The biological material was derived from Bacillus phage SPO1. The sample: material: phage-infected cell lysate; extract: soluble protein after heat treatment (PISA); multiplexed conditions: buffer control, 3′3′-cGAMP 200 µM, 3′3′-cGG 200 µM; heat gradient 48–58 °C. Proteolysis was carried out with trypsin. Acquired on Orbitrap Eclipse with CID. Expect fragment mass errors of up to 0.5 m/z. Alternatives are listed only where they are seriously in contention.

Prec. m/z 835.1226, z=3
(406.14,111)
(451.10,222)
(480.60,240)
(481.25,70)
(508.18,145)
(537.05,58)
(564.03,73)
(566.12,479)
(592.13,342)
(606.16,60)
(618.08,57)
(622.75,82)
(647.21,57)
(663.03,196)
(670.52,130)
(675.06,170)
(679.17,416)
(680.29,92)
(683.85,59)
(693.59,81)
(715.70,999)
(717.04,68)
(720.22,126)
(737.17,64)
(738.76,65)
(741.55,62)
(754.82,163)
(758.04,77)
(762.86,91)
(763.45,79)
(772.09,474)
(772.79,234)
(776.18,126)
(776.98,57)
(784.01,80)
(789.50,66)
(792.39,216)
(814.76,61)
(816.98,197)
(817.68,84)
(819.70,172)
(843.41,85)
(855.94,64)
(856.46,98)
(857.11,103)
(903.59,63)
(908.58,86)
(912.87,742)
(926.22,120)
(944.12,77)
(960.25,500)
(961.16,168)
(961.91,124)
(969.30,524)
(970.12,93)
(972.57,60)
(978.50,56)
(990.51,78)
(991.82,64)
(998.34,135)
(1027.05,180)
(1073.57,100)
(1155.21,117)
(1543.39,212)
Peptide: (tmtpro)-YESELTQQM(ox)LPALLDK(tmtpro)
Conf.: near certain, 99%
PTMs: a TMTpro tag on the N-terminus, oxidation on M9 and a TMTpro tag on K16
Explained intensity: 59%
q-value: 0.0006
Neutral mass: 2502.346 Da
Peak annotations:
451.10  y1
566.12  y2
679.17  y3
792.39  y4
960.25  y6
480.60  y6++
1073.57  y7
537.05  y7++
675.06  y9++
738.76  y10++
789.50  y11++
926.22  b5
1155.21  b7
715.70  b9++
1543.39  b10
772.09  b10++
856.46  b12++
912.87  b13++
969.30  b14++
1027.05  b15++ or b6
680.29  y3 M+1
961.16  y6 M+1